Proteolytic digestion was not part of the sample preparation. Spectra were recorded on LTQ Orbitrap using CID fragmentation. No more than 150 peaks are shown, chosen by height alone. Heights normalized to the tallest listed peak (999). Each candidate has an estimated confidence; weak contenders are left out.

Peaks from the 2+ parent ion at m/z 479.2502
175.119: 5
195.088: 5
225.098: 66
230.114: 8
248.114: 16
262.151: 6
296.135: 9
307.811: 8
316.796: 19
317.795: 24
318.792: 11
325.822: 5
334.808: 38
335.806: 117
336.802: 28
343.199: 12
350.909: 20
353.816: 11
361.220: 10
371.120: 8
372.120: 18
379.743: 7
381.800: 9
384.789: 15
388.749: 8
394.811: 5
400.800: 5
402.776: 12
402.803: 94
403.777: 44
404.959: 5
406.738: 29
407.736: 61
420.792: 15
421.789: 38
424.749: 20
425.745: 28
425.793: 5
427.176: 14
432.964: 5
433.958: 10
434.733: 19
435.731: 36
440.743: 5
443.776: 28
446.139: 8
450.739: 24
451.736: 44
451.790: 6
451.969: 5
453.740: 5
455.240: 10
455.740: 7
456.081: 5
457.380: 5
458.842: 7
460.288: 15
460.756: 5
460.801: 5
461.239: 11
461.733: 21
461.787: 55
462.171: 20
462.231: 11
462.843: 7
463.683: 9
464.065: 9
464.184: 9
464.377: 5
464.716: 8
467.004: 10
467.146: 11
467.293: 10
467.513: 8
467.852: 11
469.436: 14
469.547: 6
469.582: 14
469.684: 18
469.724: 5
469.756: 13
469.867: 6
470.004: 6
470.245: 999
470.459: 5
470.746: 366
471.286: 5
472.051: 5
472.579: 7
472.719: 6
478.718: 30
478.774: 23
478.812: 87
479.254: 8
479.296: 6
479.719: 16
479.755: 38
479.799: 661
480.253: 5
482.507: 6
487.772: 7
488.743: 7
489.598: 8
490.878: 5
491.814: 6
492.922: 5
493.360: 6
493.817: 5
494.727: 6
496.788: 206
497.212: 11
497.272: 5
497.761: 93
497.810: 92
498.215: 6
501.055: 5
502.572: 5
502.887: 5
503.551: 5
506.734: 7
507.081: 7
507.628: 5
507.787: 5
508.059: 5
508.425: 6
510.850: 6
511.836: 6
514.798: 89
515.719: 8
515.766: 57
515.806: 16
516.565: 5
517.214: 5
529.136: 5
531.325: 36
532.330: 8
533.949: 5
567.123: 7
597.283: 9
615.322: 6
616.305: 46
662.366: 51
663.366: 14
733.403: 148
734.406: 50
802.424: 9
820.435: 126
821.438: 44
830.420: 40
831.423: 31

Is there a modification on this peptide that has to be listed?
No.

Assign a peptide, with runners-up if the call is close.
HSAMAVVSR 99%

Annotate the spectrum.
175.119 y1
225.098 b2
262.151 y2
296.135 b3
361.220 y3
427.176 b4
460.288 y4
470.245 p-H2O++
470.746 p-H2O++ 13C
531.325 y5
532.330 y5 13C
597.283 b6
662.366 y6
663.366 y6 13C
733.403 y7
734.406 y7 13C
802.424 y8-H2O
820.435 y8
821.438 y8 13C